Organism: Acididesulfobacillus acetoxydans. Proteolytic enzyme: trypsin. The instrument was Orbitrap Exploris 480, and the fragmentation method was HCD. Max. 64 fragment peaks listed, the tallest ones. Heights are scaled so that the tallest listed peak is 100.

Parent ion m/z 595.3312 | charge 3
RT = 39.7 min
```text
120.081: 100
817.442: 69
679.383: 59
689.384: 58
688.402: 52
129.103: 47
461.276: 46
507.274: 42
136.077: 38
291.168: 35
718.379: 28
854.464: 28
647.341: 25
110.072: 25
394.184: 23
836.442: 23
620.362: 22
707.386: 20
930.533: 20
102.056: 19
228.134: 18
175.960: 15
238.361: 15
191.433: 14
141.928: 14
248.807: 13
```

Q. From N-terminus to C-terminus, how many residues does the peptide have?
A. Number of residues: 16.

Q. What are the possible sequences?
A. HQQILSFIENLGIGSK 0.99

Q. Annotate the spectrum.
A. 120.081 (imm F), 817.442 (y8), 689.384 (b6-H2O), 688.402 (y7), 129.103 (y1-H2O), 461.276 (y5), 507.274 (b4), 291.168 (y3), 854.464 (b7), 110.072 (imm H), 394.184 (b3), 836.442 (b7-H2O), 620.362 (b5), 707.386 (b6), 930.533 (y9), 102.056 (imm E), 228.134 (int NL)

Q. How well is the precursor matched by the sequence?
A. The calculated m/z equals 595.3282; accordingly, the error equals +5.0 ppm.

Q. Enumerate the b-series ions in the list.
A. b3, b4, b5, b6 and b7.